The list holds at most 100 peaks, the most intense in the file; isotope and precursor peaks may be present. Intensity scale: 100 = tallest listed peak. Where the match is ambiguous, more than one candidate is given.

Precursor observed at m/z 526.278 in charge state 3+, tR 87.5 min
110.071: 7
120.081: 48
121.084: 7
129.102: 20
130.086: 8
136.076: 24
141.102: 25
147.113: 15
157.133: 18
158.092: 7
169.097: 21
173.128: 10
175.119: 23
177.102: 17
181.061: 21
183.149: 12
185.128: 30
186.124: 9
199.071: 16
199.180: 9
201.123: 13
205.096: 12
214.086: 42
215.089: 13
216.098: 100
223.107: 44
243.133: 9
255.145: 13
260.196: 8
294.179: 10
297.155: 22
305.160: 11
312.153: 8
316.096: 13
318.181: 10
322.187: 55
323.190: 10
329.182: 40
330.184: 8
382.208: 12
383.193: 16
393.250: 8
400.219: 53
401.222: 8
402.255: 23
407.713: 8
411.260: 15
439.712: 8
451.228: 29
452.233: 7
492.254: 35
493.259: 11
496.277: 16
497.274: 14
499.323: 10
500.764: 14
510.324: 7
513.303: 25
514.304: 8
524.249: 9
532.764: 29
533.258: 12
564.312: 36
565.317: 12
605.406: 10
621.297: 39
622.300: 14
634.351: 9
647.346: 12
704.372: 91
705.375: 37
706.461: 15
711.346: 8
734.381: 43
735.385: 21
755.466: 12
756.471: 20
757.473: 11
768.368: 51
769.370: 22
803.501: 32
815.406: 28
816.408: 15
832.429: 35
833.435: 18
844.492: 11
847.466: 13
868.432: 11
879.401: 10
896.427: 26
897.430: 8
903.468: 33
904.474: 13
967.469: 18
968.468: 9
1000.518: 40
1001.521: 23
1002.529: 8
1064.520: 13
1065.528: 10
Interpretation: SQIAIPAQGM(+15.99)IEFR (0.99)
Molecular formula: C69H113N19O21S
Calculated mass: 1575.8079 Da
Matched intensity: 56%
Cleavages seen: 12 of 13
Precursor neutral mass: 1575.812 Da
What each peak is:
  120.081 imm. F
  121.084 imm. F M+1
  158.092 y1-NH3
  175.119 y1
  199.071 b2-NH3
  216.098 b2
  297.155 internal PAQ
  305.160 y2-NH3
  312.153 b3-NH3
  322.187 y2
  323.190 y2 M+1
  329.182 b3
  330.184 b3 M+1
  382.208 b4-H2O
  383.193 b4-NH3
  400.219 b4
  401.222 b4 M+1
  439.712 y7-H2O²⁺
  451.228 y3
  452.233 y3 M+1
  496.277 b5-NH3
  500.764 y9-CH4SO²⁺
  513.303 b5
  514.304 b5 M+1
  524.249 y9-NH3²⁺
  532.764 y9²⁺
  564.312 y4
  565.317 y4 M+1
  647.346 y5-CH4SO
  704.372 y6-CH4SO
  705.375 y6-CH4SO M+1
  711.346 y5
  768.368 y6
  769.370 y6 M+1
  832.429 y7-CH4SO
  833.435 y7-CH4SO M+1
  879.401 y7-NH3
  896.427 y7
  897.430 y7 M+1
  903.468 y8-CH4SO
  904.474 y8-CH4SO M+1
  967.469 y8
  968.468 y8 M+1
  1000.518 y9-CH4SO
  1001.521 y9-CH4SO M+1
  1002.529 y9-CH4SO M+2
  1064.520 y9
  1065.528 y9 M+1

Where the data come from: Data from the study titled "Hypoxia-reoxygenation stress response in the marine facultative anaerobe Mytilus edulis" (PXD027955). This sample is of Mytilus edulis origin. Sample details: material: digestive gland mitochondria; extract: phosphoprotein enrichment; treatment: normoxic control. The proteins had been digested by trypsin. Source instrument: Q Exactive.